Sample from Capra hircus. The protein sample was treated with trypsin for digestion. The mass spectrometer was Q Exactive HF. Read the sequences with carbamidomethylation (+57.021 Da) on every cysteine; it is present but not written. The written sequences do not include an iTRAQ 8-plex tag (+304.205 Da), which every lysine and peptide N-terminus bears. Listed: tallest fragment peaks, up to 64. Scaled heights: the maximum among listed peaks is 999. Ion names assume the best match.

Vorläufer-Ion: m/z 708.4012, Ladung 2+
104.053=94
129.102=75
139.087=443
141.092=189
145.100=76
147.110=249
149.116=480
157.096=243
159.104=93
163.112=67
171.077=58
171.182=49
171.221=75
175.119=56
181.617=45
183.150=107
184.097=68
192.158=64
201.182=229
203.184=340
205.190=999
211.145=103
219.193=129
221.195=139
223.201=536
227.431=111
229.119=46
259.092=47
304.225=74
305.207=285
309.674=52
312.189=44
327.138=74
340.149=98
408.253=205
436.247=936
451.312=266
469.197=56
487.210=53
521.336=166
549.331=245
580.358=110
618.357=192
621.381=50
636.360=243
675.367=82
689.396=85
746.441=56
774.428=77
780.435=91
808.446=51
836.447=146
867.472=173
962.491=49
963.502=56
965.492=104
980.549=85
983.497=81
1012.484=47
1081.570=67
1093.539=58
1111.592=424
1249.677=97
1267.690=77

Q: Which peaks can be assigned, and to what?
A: y1 451.312; y2 580.358; y4 780.435; y5 867.472; y6 980.549; b1 436.247; b2 549.331; b3 636.360; b5 836.447; b6 965.492; b3-H2O 618.357; b4-H2O 689.396; a1 408.253; a2 521.336; a5 808.446; M immonium 104.053

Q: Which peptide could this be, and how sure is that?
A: MLSAEEK, fairly confident, 90%